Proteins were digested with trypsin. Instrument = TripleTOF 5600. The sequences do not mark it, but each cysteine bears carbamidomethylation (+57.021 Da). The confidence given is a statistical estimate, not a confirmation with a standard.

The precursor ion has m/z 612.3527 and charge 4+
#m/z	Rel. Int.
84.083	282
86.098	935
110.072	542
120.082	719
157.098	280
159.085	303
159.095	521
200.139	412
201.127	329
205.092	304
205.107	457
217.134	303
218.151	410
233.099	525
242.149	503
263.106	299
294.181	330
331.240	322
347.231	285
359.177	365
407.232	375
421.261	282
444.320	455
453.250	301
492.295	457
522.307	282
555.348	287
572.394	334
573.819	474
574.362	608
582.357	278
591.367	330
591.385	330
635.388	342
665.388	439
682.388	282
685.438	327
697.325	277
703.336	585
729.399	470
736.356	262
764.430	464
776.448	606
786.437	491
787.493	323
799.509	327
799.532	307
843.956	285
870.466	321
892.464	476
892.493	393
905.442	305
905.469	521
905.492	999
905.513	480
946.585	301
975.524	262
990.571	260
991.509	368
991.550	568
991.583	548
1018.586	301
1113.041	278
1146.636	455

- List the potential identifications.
  1. AIVHAVGQELQVTGPFNLQLIAK: 0.99

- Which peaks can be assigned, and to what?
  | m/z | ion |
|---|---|
| 84.083 | Imm-K-NH3 |
| 86.098 | Imm-L/I |
| 110.072 | Imm-H |
| 120.082 | Imm-F |
| 200.139 | y2-H2O |
| 201.127 | y2-NH3 |
| 218.151 | y2 |
| 331.240 | y3 |
| 359.177 | int(PFN) |
| 421.261 | b4 |
| 444.320 | y4 |
| 453.250 | b9^2 |
| 492.295 | b5 |
| 555.348 | y5-NH3 |
| 573.819 | b11^2 |
| 591.367 | b6 |
| 776.448 | b8 |
| 799.509 | y7 |
| 905.492 | b9 |
| 946.585 | y8 |
| 1018.586 | b10 |
| 1146.636 | b11 |